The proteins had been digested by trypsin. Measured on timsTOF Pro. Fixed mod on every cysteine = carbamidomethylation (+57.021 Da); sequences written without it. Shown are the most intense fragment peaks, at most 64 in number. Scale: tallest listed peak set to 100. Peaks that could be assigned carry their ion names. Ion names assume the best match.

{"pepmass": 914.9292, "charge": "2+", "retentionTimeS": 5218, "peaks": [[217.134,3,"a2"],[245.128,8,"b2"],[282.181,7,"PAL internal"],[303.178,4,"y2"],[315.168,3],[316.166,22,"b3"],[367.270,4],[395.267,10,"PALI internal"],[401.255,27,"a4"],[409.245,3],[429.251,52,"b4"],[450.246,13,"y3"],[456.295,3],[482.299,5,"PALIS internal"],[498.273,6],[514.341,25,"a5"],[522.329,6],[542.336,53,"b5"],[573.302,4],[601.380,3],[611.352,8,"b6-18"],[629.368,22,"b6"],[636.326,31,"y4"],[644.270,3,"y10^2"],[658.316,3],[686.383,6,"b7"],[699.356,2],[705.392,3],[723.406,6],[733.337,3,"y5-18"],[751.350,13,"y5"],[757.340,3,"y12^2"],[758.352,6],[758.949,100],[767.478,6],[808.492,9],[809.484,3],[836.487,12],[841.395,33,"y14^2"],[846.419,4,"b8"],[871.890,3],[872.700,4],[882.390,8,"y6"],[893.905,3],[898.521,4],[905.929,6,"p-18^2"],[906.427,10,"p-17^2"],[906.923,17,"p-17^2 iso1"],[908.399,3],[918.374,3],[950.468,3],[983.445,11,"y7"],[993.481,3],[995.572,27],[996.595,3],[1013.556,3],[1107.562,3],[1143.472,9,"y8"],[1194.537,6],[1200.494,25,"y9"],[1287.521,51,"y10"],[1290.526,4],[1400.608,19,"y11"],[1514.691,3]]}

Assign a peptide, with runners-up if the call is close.
FPALISGCTMDWFQR
Probability: 99%

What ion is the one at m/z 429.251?
It is b4 at m/z 429.251: the first 4 residues (FPAL), charge 1+.